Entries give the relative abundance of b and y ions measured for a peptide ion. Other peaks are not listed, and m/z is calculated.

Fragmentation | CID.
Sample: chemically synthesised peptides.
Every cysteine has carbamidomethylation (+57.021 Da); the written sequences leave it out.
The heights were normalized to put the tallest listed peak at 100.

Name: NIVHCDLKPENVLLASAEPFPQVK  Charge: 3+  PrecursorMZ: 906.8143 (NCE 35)
327.203	2	b3
464.262	3	b4
471.293	18	y4
603.800	1	b10^2
618.361	1	y5
624.292	2	b5
650.369	2	y12^2
660.822	2	b11^2
710.356	11	b12^2
715.414	57	y6
739.319	10	b6
766.898	19	b13^2
821.446	1	y15^2
823.440	35	b14^2
844.456	32	y7
852.403	19	b7
858.959	49	b15^2
869.972	6	y16^2
915.493	16	y8
934.020	2	y17^2
937.993	15	b17^2
980.498	9	b8
990.562	10	y18^2
1002.525	100	y9
1051.041	2	b19^2
1073.563	36	y10
1124.575	23	b20^2
1128.091	4	y20^2
1173.102	1	b21^2
1186.647	18	y11
1196.620	5	y21^2
1206.594	3	b10
1237.131	9	b22^2
1246.154	10	y22^2
1286.665	16	b23^2
1299.731	10	y12
1320.636	2	b11
1419.705	1	b12

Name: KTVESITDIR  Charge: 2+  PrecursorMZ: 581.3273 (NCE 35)
175.119	4	y1
230.150	1	b2
288.203	82	y2
329.218	3	b3
403.230	2	y3
458.261	3	b4
494.271	1	b9^2
504.278	4	y4
517.280	3	y9^2
545.293	2	b5
617.362	4	y5
658.377	5	b6
704.394	13	y6
759.425	2	b7
833.436	11	y7
874.452	100	b8
932.505	14	y8
987.536	2	b9
1033.552	23	y9

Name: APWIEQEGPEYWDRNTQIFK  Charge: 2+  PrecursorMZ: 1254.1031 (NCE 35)
355.176	2	b3
407.265	4	y3
468.261	3	b4
535.324	2	y4
597.303	9	b5
636.372	4	y5
725.362	5	b6
750.414	7	y6
827.405	5	y13^2
854.404	30	b7
891.926	4	y14^2
906.516	84	y7
911.426	12	b8
936.421	4	b15^2
955.955	18	y15^2
986.945	9	b16^2
1008.479	3	b9
1020.477	18	y16^2
1021.543	25	y8
1050.974	18	b17^2
1077.019	53	y17^2
1107.516	35	b18^2
1137.521	13	b10
1170.058	100	y18^2
1181.050	30	b19^2
1207.622	27	y9
1218.585	33	y19^2
1300.584	11	b11
1370.685	32	y10
1486.664	7	b12
1499.728	1	y11
1596.781	25	y12
1601.691	27	b13
1653.802	78	y13
1757.792	5	b14
1782.845	15	y14
1871.835	6	b15
1910.903	8	y15
1972.882	4	b16

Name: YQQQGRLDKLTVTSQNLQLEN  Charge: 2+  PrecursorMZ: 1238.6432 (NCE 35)
503.246	2	y4
548.246	2	b4
616.330	1	y5
666.357	3	b11^2
730.373	2	y6
744.407	4	y13^2
761.369	11	b6
858.432	4	y7
873.960	4	b15^2
874.453	14	b7
930.982	13	b16^2
945.464	2	y8
965.024	5	y17^2
987.524	24	b17^2
989.480	100	b8
1029.053	19	y18^2
1046.511	13	y9
1051.553	46	b18^2
1093.082	12	y19^2
1108.095	32	b19^2
1117.575	35	b9
1145.580	6	y10
1157.111	4	y20^2
1172.616	77	b20^2
1230.659	12	b10
1331.707	17	b11
1359.711	7	y12
1430.775	58	b12
1487.806	26	y13
1531.823	15	b13
1602.833	8	y14
1618.855	5	b14
1715.917	3	y15
1746.913	13	b15
1860.956	6	b16
1929.040	2	y17
1974.040	5	b17

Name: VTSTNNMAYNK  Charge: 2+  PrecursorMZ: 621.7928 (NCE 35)
201.123	15	b2
261.156	17	y2
389.203	4	b4
424.219	32	y3
427.695	2	y7^2
478.219	4	y8^2
495.256	28	y4
503.246	14	b5
521.735	48	y9^2
572.259	34	y10^2
626.297	8	y5
740.340	17	y6
748.329	6	b7
819.367	8	b8
854.383	23	y7
955.430	22	y8
982.430	8	b9
1042.462	100	y9
1096.473	8	b10
1143.510	6	y10